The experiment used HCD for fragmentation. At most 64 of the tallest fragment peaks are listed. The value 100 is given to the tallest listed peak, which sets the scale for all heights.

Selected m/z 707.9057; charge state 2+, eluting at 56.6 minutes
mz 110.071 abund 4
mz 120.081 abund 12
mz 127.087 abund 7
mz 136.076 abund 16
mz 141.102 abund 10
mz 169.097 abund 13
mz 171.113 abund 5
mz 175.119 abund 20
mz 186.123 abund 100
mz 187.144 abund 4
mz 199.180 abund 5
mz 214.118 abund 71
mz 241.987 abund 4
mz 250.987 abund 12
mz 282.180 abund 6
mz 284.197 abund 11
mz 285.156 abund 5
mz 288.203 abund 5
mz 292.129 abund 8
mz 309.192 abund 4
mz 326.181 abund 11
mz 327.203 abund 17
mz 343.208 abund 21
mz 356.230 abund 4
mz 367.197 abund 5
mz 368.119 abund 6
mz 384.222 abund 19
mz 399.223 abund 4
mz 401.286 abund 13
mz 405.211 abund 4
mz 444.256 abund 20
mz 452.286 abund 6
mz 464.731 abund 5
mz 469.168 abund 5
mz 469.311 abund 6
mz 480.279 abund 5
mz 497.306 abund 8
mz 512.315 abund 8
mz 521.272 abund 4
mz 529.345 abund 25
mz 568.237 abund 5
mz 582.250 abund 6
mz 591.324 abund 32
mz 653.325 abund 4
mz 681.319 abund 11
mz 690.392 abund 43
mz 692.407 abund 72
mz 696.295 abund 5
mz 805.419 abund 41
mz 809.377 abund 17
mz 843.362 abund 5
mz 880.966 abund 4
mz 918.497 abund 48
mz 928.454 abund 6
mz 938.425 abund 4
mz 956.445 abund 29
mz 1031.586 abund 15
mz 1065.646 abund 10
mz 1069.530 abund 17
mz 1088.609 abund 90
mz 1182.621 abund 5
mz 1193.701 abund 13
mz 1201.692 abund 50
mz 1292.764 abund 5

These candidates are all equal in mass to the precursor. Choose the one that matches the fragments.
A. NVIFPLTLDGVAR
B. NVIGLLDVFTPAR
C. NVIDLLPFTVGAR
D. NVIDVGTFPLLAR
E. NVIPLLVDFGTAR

Candidate B: NVIGLLDVFTPAR.

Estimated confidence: very high
Labelled peaks:
| m/z | ion |
|---|---|
| 186.12 | a2 |
| 1088.61 | y10 |
| 214.12 | b2 |
| 1201.69 | y11 |
| 918.50 | y8 |
| 690.39 | y6 |
| 805.42 | y7 |
| 591.32 | y5 |
| 343.21 | y3 |
| 175.12 | y1 |
| 444.26 | y4 |
| 384.22 | b4 |
| 327.20 | b3 |
| 1031.59 | y9 |
| 169.10 | int(PA) |
| 120.08 | immonium F |
| 326.18 | y3-17 |
| 284.20 | int(IGL) |
| 141.10 | int(PA-28) |
| 497.31 | b5 |
| 469.31 | a5 |
| 480.28 | b5-17 |
| 171.11 | int(IG) |
| 367.20 | b4-17 |
| 399.22 | int(GLLD) |
| 309.19 | b3-18 |
| 356.23 | a4 |